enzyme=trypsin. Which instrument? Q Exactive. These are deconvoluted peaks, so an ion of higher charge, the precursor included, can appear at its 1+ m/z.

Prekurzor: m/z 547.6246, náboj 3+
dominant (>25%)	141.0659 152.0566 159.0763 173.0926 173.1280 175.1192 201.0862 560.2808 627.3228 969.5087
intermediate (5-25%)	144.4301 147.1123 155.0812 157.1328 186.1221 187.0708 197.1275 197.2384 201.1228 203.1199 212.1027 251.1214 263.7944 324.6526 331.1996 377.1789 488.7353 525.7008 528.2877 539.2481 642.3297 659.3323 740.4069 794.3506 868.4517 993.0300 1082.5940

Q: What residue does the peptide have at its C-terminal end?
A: R, that is, arginine.

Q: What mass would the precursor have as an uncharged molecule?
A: 1639.852 Da, from (m/z − 1.00728) × 3.

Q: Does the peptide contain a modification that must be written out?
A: No, none to report.

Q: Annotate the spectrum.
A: y1 at 175.12, y3 at 377.18, y5 at 627.32, y6 at 740.41, y7 at 868.45, y8 at 969.51, y9 at 1082.59, b2 at 201.12, a2 at 173.13

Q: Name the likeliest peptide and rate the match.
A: LSGTAEITQLHLSDR, 99%

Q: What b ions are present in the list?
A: b2.

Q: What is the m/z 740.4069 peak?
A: m/z 740.4069: y6, the last 6 residues (LHLSDR), charge 1+.

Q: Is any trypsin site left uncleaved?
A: Zero.

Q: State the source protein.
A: BPI1 domain-containing protein (CELE_F10D11.6, H9G2Z8), residues 723 to 737.